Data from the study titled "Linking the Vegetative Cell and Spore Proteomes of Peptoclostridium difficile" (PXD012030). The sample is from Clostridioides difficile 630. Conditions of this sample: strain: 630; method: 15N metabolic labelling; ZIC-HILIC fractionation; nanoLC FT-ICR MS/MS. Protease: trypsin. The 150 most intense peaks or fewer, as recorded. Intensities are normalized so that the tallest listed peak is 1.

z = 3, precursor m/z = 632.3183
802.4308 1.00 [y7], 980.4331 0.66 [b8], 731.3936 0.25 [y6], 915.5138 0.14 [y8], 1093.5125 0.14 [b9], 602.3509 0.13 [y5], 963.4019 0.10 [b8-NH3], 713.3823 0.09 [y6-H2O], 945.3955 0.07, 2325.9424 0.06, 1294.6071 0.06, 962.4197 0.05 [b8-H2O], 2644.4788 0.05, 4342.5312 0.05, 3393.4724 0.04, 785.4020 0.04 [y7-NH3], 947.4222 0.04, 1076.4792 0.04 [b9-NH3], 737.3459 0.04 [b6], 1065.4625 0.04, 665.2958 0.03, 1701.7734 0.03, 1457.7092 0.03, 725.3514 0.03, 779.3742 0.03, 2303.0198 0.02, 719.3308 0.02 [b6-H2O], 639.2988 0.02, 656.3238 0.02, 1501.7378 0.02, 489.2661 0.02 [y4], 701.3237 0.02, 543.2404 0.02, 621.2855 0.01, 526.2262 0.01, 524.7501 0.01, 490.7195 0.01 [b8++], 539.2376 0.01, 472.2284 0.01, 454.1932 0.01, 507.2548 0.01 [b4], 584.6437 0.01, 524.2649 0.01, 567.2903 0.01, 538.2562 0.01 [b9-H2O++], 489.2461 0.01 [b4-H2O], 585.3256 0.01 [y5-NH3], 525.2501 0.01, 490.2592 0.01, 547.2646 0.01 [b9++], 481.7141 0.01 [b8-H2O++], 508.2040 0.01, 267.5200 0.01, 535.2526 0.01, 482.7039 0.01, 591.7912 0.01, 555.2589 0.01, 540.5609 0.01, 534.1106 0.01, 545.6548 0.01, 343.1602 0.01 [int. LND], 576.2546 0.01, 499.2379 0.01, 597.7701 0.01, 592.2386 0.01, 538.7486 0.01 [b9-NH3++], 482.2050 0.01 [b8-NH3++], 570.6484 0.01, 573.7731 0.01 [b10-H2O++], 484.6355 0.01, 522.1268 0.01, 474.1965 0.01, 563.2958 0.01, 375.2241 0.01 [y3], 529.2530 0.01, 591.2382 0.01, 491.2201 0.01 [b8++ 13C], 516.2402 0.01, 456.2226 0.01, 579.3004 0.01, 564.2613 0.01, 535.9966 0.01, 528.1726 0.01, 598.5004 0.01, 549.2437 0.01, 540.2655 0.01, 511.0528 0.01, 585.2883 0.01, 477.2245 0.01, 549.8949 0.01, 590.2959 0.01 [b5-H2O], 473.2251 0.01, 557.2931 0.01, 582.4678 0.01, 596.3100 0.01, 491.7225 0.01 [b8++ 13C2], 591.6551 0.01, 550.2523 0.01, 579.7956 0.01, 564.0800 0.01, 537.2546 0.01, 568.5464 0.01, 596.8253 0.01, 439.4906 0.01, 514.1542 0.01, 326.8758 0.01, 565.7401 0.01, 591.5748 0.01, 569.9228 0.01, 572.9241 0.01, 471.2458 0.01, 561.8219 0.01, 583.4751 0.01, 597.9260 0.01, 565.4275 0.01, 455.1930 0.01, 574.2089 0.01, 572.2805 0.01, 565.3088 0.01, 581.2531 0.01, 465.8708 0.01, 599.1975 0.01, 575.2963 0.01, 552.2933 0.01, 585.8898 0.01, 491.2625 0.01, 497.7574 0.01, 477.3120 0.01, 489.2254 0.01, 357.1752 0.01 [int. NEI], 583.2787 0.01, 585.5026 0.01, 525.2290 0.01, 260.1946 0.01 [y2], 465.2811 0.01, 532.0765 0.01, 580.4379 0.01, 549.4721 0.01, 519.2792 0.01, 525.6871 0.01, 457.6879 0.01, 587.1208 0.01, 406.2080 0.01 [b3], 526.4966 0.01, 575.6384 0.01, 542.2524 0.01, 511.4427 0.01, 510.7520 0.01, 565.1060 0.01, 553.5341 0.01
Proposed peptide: KYNTTENEIAELNDIK
Assignment confidence: 0.90
Modifications: none | Formula: C81H131N21O31 | Theoretical neutral mass: 1893.9320 Da | Precursor error: +0.6 ppm | Intensity explained: 74% | Bond coverage: 10 of 15 | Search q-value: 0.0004 | Observed mass: 1893.933 Da